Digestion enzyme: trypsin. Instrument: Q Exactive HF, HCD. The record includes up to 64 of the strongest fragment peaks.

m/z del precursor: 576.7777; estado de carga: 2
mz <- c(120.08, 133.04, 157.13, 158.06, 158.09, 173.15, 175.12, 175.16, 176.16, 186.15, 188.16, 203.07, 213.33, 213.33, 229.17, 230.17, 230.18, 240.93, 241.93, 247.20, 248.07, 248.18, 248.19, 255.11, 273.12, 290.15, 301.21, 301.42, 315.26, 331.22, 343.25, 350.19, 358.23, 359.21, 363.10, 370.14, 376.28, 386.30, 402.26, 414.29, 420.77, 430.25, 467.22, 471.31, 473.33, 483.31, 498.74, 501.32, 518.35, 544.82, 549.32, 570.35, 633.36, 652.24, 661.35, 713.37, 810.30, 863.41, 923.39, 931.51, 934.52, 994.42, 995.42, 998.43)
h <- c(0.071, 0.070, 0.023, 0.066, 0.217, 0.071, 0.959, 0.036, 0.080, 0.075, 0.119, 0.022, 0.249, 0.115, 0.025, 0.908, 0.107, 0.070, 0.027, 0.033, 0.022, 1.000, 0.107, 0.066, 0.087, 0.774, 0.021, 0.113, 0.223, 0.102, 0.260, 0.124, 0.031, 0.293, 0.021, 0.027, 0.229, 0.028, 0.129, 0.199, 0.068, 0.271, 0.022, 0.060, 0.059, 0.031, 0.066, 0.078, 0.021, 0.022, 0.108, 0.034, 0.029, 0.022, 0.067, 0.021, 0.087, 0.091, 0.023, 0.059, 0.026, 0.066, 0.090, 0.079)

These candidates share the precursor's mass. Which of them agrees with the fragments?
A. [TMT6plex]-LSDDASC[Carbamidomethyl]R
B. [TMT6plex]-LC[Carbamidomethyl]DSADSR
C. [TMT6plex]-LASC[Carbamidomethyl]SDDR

C = [TMT6plex]-LASC[Carbamidomethyl]SDDR. Matched b and y ions stand at 3 for A, 3 for B and 10 for C.

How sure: probable
Peaks accounted for:
y1 +R 175.12
y2 +D 290.15
y5 +C[Carbamidomethyl]SD 652.24
y6^2 +S 370.14
y7 +A 810.30
b1 +[TMT6plex]-L 343.25
b2 +A 414.29
b3 +S 501.32
b4 +C[Carbamidomethyl] 661.35
b6 +SD 863.41
y1-NH3 158.09
y2-NH3 273.12
b3-H2O 483.31
a1 315.26
a2 386.30
a3 473.33
a4 633.36
internal C[Carbamidomethyl]SD 363.10
imm C(cam) 133.04
whole tag 230.17